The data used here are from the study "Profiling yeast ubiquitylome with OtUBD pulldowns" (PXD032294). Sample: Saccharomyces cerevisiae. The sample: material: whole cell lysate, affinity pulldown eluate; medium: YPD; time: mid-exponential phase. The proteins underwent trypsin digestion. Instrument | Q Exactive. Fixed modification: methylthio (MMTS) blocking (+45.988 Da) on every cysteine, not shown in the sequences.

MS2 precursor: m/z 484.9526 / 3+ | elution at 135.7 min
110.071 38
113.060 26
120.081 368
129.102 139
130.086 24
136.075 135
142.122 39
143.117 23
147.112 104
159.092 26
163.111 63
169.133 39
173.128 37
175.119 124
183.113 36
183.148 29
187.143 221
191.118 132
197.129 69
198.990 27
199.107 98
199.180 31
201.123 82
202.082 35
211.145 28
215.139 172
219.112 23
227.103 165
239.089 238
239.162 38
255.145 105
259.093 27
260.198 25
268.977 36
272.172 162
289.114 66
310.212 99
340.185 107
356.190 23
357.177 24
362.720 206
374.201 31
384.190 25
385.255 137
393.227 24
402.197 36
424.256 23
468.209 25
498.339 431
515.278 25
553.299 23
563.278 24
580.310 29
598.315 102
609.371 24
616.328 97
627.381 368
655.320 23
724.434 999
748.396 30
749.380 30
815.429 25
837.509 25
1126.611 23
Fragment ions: 175.119 [y(1) +R], 272.172 [y(2) +P], 385.255 [y(3) +I], 498.339 [y(4) +I], 627.381 [y(5) +E], 724.434 [y(6) +P], 362.720 [y(6)(2+)], 215.139 [b(2) +IT], 616.328 [b(6)], 255.145 [y(2)-NH3], 609.371 [y(5)-H2O], 197.129 [b(2)-H2O], 310.212 [b(3)-H2O], 598.315 [b(6)-H2O], 187.143 [a(2)], 173.128 [internal LS-CO], 183.113 [internal LS-H2O], 183.148 [internal LP-CO], 199.107 [internal PE-CO], 201.123 [internal LS], 202.082 [internal SN], 211.145 [internal LP], 227.103 [internal PE], 289.114 [internal SSN], 340.185 [internal LPE], 402.197 [internal LSSN]
Best hit: ITLSSNLPEIIPR - 0.99
Formula: C65H113N17O20; Precursor error: +0.8 ppm; Matched intensity: 66%; Protein match: Phosphate system positive regulatory protein PHO81 (PHO81, P17442); Position in protein: 742-754; Stretches of unproven order: I1-T2, L3-N6